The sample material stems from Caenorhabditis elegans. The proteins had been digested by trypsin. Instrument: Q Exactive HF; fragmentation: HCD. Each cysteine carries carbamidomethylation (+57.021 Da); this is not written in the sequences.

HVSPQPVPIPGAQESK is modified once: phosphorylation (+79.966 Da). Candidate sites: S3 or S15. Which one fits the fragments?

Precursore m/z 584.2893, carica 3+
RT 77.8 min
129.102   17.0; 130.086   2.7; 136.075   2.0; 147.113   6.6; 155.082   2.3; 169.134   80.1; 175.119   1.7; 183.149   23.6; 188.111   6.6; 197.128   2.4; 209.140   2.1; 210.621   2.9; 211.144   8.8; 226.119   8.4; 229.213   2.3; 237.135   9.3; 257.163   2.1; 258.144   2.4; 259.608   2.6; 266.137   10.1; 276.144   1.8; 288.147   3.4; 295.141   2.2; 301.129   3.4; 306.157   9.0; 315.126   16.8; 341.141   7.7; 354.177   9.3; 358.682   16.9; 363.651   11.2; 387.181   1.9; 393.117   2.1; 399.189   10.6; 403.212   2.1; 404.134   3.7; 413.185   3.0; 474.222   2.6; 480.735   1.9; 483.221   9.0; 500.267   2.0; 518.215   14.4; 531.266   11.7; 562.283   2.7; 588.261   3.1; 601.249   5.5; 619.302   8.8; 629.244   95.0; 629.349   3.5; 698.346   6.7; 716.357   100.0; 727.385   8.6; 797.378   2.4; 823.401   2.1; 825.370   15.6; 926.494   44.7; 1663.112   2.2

It sits on S3: HVS[Phospho]PQPVPIPGAQESK. Fits S3, not S15: b5 at 629.244, y7 at 716.357 and y9 at 926.494.

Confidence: 99%
What each peak is: 716.357: y7 | 629.244: b5 | 169.134: internal PV-CO | 926.494: y9 | 183.149: internal PI-CO | 129.102: y1-H2O | 358.682: y7²⁺ | 315.126: b5²⁺ | 825.370: b7 | 531.266: b5-H3PO4 | 363.651: b6²⁺ | 266.137: b5-H3PO4²⁺ | 354.177: internal PGAQ | 237.135: b2 | 483.221: internal PGAQE | 306.157: b3-H3PO4 | 211.144: internal PI | 619.302: y6 | 727.385: b7-H3PO4 | 226.119: internal PQ | 698.346: y7-H2O | 147.113: y1 | 601.249: a5 | 404.134: b3 | 413.185: b7²⁺ | 562.283: y5 | 130.086: y1-NH3 | 474.222: y4-NH3 | 197.128: internal PV | 155.082: internal PG | 209.140: a2 | 393.117: internal S[Phospho]PQ | 403.212: b4-H3PO4